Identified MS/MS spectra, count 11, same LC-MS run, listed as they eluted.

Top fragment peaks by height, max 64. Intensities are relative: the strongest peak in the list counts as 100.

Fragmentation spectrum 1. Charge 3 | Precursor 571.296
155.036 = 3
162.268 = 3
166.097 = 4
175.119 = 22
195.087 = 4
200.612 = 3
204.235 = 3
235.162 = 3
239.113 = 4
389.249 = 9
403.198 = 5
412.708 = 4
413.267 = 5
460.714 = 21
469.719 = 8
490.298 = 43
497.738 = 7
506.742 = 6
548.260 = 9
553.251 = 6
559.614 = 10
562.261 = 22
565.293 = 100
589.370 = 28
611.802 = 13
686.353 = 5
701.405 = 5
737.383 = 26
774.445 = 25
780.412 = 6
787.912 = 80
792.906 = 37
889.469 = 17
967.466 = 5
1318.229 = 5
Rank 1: HTLRAEDDGQVTTIR 0.99
Calculated mass: 1710.8649 Da; Intensity explained: 77%
Assignments: 565.293 [precursor-H2O+++] | 787.912 [y14++] | 490.298 [y4] | 589.370 [y5] | 737.383 [y13++] | 774.445 [y7] | 175.119 [y1] | 562.261 [b10++] | 460.714 [b8-H2O++] | 889.469 [y8] | 611.802 [b11++] | 389.249 [y3] | 469.719 [b8++] | 553.251 [b10-H2O++] | 403.198 [b7-H2O++] | 239.113 [b2]

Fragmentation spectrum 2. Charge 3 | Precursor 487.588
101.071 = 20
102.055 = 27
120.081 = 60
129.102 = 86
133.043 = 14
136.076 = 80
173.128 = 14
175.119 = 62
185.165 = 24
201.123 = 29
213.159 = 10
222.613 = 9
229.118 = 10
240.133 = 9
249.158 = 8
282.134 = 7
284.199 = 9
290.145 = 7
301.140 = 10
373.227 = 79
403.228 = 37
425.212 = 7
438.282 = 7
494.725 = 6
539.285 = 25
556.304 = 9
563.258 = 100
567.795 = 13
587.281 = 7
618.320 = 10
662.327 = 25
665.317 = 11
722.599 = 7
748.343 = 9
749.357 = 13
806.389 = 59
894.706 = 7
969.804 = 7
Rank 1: QKGELVGSVC[+57.0215]LDR 0.99
Calculated mass: 1459.7453 Da; Intensity explained: 53%
Assignments: 563.258 [y4] | 175.119 [y1] | 806.389 [y7] | 403.228 [y3] | 201.123 [int LD-CO] | 102.055 [imm(E)] | 662.327 [y5] | 539.285 [b5-NH3] | 185.165 [int LV-CO] | 101.071 [a1] | 133.043 [imm(C(cam))] | 749.357 [y6] | 213.159 [int LV] | 229.118 [int LD] | 240.133 [b2-NH3] | 556.304 [b5] | 290.145 [y2] | 282.134 [y4++] | 425.212 [b4-H2O]

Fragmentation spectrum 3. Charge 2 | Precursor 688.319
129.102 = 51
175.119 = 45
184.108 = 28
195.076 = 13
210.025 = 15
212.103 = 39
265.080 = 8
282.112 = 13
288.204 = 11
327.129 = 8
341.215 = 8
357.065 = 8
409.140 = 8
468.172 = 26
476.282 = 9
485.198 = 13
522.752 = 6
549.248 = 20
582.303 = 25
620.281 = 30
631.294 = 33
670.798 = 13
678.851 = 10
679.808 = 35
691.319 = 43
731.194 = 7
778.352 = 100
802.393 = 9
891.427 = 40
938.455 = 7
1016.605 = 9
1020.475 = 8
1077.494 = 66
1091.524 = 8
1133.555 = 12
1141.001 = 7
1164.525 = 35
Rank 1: NPSGELSAAMQDR 0.99
Calculated mass: 1374.6198 Da; Intensity explained: 71%
Assignments: 778.352 [y7] | 1077.494 [y10] | 175.119 [y1] | 691.319 [y6] | 891.427 [y8] | 212.103 [b2] | 679.808 [precursor-NH3++] | 1164.525 [y11] | 631.294 [y12++] | 620.281 [y5] | 184.108 [a2] | 468.172 [b5-NH3] | 549.248 [y4] | 282.112 [b3-NH3] | 195.076 [b2-NH3] | 485.198 [b5] | 1020.475 [y9]

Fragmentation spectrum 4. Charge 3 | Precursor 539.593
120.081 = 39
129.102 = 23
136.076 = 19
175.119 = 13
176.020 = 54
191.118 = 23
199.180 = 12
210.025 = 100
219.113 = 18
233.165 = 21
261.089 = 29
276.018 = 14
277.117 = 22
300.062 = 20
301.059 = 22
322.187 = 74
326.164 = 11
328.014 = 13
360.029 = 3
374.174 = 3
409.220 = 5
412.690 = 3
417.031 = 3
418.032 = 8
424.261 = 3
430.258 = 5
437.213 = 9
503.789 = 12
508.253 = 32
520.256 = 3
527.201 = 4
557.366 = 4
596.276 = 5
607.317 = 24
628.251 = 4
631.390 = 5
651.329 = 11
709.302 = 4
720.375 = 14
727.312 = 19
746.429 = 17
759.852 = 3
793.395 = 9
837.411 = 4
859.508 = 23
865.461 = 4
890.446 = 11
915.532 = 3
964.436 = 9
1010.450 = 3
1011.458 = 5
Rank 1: VTSGHGGMPWVADFR 0.99
Calculated mass: 1615.7565 Da; Intensity explained: 33%
Assignments: 322.187 [y2] | 120.081 [imm(F)] | 508.253 [y4] | 607.317 [y5] | 727.312 [b8] | 219.113 [y3++] | 175.119 [y1] | 890.446 [y7] | 437.213 [y3] | 793.395 [y6] | 596.276 [b7] | 709.302 [b8-H2O] | 1010.450 [b10] | 412.690 [b9++]

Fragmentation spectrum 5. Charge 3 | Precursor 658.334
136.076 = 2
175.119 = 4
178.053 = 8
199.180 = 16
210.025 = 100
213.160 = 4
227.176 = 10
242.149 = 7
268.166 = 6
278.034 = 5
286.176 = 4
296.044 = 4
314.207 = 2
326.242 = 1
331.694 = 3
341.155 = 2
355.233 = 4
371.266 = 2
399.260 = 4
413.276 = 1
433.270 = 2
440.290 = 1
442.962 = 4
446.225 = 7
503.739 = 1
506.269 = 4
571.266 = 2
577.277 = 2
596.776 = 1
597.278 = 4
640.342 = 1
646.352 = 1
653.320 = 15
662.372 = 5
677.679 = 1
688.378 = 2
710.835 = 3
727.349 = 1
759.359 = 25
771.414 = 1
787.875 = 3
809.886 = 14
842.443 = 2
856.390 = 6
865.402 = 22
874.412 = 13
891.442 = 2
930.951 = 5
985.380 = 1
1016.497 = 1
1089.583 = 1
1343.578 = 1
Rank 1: IIQTPDLWDNDRPSFR 0.99
Calculated mass: 1971.9803 Da; Intensity explained: 44%
Assignments: 759.359 [y12++] | 865.402 [y14-NH3++] | 199.180 [a2] | 653.320 [y10++] | 809.886 [y13++] | 874.412 [y7-NH3] | 227.176 [b2] | 446.225 [y7++] | 242.149 [int IQ] | 662.372 [y5] | 355.233 [b3] | 506.269 [y4] | 175.119 [y1] | 710.835 [y11++] | 891.442 [y7] | 596.776 [y9++] | 503.739 [y8++]

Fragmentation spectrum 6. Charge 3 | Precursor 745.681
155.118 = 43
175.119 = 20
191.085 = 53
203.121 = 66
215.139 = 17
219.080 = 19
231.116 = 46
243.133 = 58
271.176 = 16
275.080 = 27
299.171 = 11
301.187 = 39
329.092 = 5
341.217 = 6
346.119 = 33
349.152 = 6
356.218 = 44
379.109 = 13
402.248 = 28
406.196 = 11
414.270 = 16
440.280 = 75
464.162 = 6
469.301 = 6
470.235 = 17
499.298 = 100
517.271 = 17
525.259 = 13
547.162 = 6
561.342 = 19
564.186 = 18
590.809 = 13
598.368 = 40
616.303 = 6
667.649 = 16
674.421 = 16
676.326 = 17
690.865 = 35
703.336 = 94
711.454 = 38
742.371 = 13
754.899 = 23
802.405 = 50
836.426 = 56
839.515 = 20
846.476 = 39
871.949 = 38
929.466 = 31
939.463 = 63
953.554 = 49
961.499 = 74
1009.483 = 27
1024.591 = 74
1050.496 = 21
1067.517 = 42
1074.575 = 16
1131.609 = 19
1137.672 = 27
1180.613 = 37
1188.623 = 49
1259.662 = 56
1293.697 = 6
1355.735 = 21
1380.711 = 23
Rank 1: SMC[+57.0215]NAYQSIIQHVGEDINR 0.99
Calculated mass: 2234.0208 Da; Intensity explained: 37%
Assignments: 703.336 [y6] | 939.463 [y8] | 836.426 [y14++] | 191.085 [a2] | 802.405 [y7] | 1067.517 [y9] | 871.949 [y15++] | 1180.613 [y10] | 690.865 [y12++] | 346.119 [int C[+57.0215]NA] | 402.248 [y3] | 754.899 [y13++] | 1380.711 [y12] | 1050.496 [y9-NH3] | 175.119 [y1] | 219.080 [b2] | 564.186 [b5] | 470.235 [y8++] | 517.271 [y4] | 525.259 [y9-H2O++] | 590.809 [y10++] | 379.109 [b3] | 547.162 [b5-NH3] | 1293.697 [y11] | 349.152 [int NAY]

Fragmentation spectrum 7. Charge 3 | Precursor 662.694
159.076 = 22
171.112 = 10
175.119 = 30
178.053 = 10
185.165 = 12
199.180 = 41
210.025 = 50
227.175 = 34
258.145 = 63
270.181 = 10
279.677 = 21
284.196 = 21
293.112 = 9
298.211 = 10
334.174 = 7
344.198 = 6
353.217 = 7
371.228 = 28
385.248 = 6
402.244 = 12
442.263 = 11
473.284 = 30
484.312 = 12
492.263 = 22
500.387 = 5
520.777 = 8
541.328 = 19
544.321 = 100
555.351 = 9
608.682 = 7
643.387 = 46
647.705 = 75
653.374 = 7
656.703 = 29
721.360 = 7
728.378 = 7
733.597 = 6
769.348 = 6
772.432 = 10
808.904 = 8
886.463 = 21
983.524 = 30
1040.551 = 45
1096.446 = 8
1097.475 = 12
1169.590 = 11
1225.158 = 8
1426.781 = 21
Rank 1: SAVLIAVYEGPNEVAAQVR 0.99
Calculated mass: 1985.0582 Da; Intensity explained: 64%
Assignments: 544.321 [y5] | 258.145 [b3] | 643.387 [y6] | 1040.551 [y10] | 199.180 [int LI-CO] | 227.175 [int LI] | 175.119 [y1] | 473.284 [y4] | 983.524 [y9] | 371.228 [b4] | 159.076 [b2] | 492.263 [y9++] | 886.463 [y8] | 284.196 [int AVL] | 402.244 [y3] | 484.312 [b5] | 1169.590 [y11] | 772.432 [y7] | 171.112 [int AV] | 298.211 [int LIA] | 293.112 [int YE] | 555.351 [b6] | 520.777 [y10++] | 334.174 [int AVY] | 353.217 [b4-H2O]

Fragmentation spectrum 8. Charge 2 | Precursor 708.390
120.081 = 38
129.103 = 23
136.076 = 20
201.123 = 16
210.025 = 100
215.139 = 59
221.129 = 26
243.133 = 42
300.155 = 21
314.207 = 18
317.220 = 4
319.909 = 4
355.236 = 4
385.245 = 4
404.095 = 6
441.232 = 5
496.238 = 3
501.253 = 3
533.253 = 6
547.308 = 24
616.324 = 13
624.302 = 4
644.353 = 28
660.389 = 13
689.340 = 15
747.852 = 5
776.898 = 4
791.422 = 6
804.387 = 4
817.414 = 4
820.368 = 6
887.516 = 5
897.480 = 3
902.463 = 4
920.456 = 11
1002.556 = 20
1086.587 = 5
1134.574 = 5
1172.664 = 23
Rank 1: IAPTLEFPAPFGR 0.90
Calculated mass: 1414.7609 Da; Intensity explained: 22%
Assignments: 120.081 [imm(F)] | 644.353 [y6] | 547.308 [y5] | 616.324 [y11++] | 920.456 [y8] | 791.422 [y7] | 1134.574 [y10] | 441.232 [int PTLE] | 902.463 [y8-H2O]
Further peaks fit a co-eluting peptide: IEGLDNLITEVAK, charge 2, m/z 707.89; its peaks: 243.133 [b2] | 300.155 [b3] | 317.220 [y3] | 660.389 [y6] | 887.516 [y8]

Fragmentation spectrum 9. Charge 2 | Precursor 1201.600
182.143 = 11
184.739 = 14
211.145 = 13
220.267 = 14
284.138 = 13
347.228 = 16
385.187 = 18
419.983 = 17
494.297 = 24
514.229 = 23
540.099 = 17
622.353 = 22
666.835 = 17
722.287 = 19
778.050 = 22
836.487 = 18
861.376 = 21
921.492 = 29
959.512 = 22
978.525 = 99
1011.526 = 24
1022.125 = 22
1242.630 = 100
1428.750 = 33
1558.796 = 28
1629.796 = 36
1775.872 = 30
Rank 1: LPWTEFAESVYTGPTTQFLSK 0.90
Calculated mass: 2401.1842 Da; Intensity explained: 58%
Assignments: 1242.630 [y11] | 978.525 [y9] | 1428.750 [y13] | 1775.872 [y16] | 921.492 [y8] | 494.297 [y4] | 514.229 [int PWTE] | 622.353 [y5] | 385.187 [int PWT] | 347.228 [y3] | 284.138 [int PW] | 211.145 [b2]

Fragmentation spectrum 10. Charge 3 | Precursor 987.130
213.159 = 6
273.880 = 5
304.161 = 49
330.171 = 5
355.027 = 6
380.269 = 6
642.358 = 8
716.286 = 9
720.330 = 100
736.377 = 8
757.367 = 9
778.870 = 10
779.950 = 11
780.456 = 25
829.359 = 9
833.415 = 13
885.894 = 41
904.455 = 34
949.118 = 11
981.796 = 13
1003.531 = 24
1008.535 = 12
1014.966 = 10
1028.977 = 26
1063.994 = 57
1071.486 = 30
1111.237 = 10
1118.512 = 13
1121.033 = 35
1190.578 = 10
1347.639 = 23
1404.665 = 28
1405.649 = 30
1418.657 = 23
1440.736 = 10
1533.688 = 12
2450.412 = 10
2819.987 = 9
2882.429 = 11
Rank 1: DREAEDLLEYLGHGGDWVAIPFGDER 0.90
Calculated mass: 2958.3784 Da; Intensity explained: 58%
Assignments: 720.330 [y6] | 1063.994 [b19++] | 304.161 [y2] | 885.894 [b16++] | 904.455 [y8] | 1071.486 [b9] | 1404.665 [b12] | 1003.531 [y9] | 1418.657 [y13] | 1347.639 [b11] | 833.415 [y7] | 829.359 [b7] | 716.286 [b6]

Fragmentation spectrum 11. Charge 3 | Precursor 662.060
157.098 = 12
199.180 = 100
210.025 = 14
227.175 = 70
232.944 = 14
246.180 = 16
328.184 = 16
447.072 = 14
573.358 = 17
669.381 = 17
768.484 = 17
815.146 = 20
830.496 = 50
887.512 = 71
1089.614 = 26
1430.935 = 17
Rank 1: LILIEDVVTTGGSILDVVK 0.90
Calculated mass: 1983.1504 Da; Intensity explained: 75%
Assignments: 199.180 [a2] | 887.512 [y9] | 227.175 [b2] | 830.496 [y8] | 1089.614 [y11] | 573.358 [y5] | 328.184 [int LDV] | 246.180 [y2]

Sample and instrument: Sample from Caenorhabditis elegans. The study asks whether mild iron depletion, through frataxin silencing or the iron chelator bipyridine, protects C. elegans against hypoxia-, age- and proteotoxicity-induced neuromuscular decline, possibly by counteracting ferroptosis. Proteomics of worm lysates was used to examine the mechanism. Conditions of this sample: material: whole worms; extract: tryptic digest of worm lysate. Proteins were proteolysed with trypsin. For these measurements the instrument was Q Exactive.